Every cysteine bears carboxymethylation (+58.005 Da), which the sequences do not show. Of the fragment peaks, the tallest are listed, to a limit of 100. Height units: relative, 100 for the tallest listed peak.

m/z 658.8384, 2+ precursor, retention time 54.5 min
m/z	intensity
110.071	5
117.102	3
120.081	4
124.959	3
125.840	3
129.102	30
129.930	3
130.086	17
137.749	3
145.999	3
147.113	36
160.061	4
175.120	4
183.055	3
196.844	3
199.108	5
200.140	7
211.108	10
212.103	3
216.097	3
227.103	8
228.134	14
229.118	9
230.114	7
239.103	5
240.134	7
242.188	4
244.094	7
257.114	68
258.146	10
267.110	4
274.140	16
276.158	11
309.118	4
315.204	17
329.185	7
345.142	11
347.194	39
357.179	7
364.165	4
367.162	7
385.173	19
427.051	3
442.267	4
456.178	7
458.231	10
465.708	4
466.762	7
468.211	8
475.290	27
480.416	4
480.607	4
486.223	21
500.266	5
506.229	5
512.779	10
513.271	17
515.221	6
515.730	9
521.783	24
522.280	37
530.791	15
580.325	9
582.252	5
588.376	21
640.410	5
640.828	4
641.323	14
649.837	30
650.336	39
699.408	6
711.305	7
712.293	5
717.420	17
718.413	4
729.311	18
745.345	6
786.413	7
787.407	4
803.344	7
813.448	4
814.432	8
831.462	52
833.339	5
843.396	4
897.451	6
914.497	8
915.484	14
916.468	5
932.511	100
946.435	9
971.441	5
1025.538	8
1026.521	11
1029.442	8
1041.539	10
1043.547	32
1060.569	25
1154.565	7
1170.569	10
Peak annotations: 129.102 -> y1-H2O; 130.086 -> y1-NH3; 147.113 -> y1; 200.140 -> internal-KA; 212.103 -> internal-QT-H2O; 216.097 -> internal-TN; 228.134 -> internal-VQ; 229.118 -> a2; 230.114 -> internal-QT; 239.103 -> b2-H2O; 242.188 -> internal-LK; 244.094 -> internal-NE; 257.114 -> b2; 258.146 -> y2-H2O; 276.158 -> y2; 329.185 -> y3-H2O; 345.142 -> internal-TNE; 347.194 -> y3; 357.179 -> a3; 367.162 -> b3-H2O; 385.173 -> b3; 442.267 -> internal-ELKA; 466.762 -> y8++; 468.211 -> b4-H2O; 475.290 -> y4; 486.223 -> b4; 521.783 -> y9-H2O++; 522.280 -> y9-NH3++; 530.791 -> y9++; 580.325 -> y10++; 582.252 -> b5-H2O; 588.376 -> y5; 649.837 -> prec-H2O++; 650.336 -> prec-NH3++; 699.408 -> y6-H2O; 711.305 -> b6-H2O; 712.293 -> b6-NH3; 717.420 -> y6; 729.311 -> b6; 813.448 -> y7-H2O; 814.432 -> y7-NH3; 831.462 -> y7; 914.497 -> y8-H2O; 915.484 -> y8-NH3; 932.511 -> y8; 1041.539 -> b9; 1043.547 -> y9-NH3; 1060.569 -> y9; 1170.569 -> b10
Possible peptides:
1. [+27.9949]-EVQTNELKAEK (confidence 90%)
Mods: formylation on the N-terminus
Calculated mass: 1315.6620 Da
Matched intensity: 73%
Bonds covered: 10 of 10
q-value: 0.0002
From protein: Band 4.1-like protein 2 (EPB41L2, O43491)
Protein's organism: Homo sapiens

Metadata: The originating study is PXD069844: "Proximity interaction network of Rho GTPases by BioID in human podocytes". Sample species: Homo sapiens. Experimental condition: material: immortalized podocytes, streptavidin pulldown; treatment: BioID bait Cdc42; genotype: wild type. Protease for the digest: trypsin. Acquired on Orbitrap Fusion.